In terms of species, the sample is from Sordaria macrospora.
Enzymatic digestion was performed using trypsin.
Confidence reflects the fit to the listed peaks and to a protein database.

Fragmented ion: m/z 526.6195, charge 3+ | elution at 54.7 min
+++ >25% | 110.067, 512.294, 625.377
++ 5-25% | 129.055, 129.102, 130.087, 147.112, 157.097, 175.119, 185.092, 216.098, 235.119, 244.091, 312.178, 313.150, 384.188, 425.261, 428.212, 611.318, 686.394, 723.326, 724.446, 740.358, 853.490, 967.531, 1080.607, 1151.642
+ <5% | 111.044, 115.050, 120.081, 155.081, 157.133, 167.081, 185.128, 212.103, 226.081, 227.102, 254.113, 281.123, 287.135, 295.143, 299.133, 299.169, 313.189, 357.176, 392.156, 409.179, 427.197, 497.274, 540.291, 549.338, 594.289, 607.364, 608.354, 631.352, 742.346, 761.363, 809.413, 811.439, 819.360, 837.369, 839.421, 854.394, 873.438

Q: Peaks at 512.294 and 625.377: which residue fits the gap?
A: Observed 113.083, residue mass 113.084, matched to leucine or isoleucine (L/I).

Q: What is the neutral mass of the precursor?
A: The expression (m/z − 1.00728) × 3 evaluates to 1576.837 Da.

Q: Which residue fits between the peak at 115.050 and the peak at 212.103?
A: With a residue mass of 97.053, proline (P) matches the gap of 97.053.

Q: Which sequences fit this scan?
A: GGPSQALNEVLSLHR
Confidence: 0.99

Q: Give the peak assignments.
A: 115.050 b2, 155.081 internal-GP, 157.097 internal-PS-CO, 157.133 internal-AL-CO, 167.081 internal-PS-H2O, 175.119 y1, 185.092 internal-PS, 185.128 internal-AL, 212.103 b3, 216.098 internal-SQ, 226.081 internal-NE-H2O, 244.091 internal-NE, 281.123 b4-H2O, 287.135 internal-SQA, 299.133 b4, 299.169 internal-ALN, 312.178 y2, 313.150 internal-PSQ, 313.189 y5++, 357.176 internal-LNE, 384.188 internal-PSQA, 409.179 b5-H2O, 425.261 y3, 427.197 b5, 428.212 internal-ALNE, 497.274 internal-PSQAL, 512.294 y4, 594.289 b7-NH3, 607.364 y5-H2O, 608.354 y5-NH3, 611.318 b7, 625.377 y5, 631.352 y11-H2O++, 724.446 y6, 837.369 b9-NH3, 853.490 y7, 854.394 b9, 967.531 y8, 1080.607 y9, 1151.642 y10

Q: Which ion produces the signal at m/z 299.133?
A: The peak at m/z 299.133 is assigned to b4, which represents the first 4 residues (GGPS), charge 1+.

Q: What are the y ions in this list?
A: y1, y2, y3, y4, y5, y6, y7, y8, y9 and y10.

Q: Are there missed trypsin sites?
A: No.

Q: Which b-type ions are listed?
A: b2, b3, b4, b5, b7 and b9.